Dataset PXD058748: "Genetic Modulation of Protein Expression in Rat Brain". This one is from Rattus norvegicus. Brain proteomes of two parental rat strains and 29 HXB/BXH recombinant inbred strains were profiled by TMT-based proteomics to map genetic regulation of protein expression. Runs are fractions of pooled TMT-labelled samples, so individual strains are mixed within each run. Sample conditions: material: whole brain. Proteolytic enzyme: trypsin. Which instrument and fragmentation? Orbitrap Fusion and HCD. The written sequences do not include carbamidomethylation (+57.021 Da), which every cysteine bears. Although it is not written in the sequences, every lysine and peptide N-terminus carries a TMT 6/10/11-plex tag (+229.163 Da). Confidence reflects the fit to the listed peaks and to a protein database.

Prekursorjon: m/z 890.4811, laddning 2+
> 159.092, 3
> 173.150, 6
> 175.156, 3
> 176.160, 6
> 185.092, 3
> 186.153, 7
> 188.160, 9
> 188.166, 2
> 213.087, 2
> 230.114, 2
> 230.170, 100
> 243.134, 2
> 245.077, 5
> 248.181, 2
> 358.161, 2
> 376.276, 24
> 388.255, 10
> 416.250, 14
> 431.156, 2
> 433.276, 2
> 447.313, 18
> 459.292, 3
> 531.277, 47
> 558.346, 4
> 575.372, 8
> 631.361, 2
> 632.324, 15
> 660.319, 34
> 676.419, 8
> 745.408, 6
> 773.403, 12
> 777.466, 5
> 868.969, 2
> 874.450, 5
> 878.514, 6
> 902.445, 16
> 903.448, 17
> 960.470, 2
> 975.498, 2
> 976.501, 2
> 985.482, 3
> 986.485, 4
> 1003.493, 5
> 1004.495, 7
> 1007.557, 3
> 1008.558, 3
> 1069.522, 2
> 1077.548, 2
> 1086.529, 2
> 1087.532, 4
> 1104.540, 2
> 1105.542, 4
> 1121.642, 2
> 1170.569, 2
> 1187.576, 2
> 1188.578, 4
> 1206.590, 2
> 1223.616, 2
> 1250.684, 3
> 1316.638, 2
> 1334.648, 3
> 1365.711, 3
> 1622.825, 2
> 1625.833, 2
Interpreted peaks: y1 (376.276), y2 (447.313), y3 (575.372), y4 (676.419), y5 (777.466), y6 (878.514), y7 (1007.557), b1 (416.250), b2 (531.277), b3 (660.319), b4 (773.403), b5 (902.445), b6 (1003.493), b7 (1104.540), y3-NH3 (558.346), b6-H2O (985.482), b7-H2O (1086.529), b8-H2O (1187.576), a1 (388.255), a3 (632.324), a4 (745.408), a5 (874.450), a6 (975.498), internal TQ (230.114), internal EL (243.134), internal DE (245.077), internal DEL (358.161), imm W (159.092), whole tag (230.170), b5 13C (903.448), a6 13C (976.501), b6-H2O 13C (986.485), y7 13C (1008.558)
Interpretation: WDELETTTQAK (prob. 0.99)
Modified residues: only the fixed ones; Elemental formula: C73[13C]8H128N16[15N]2O26; Calculated monoisotopic mass: 1778.9456 Da; Precursor mass error: +1.1 ppm; Backbone bonds with an ion: 10 of 10; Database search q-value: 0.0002; Protein match: Spectrin beta chain, non-erythrocytic 2 (Sptbn2, Q9QWN8); Organism: Rattus norvegicus; Observed mass: 1778.948 Da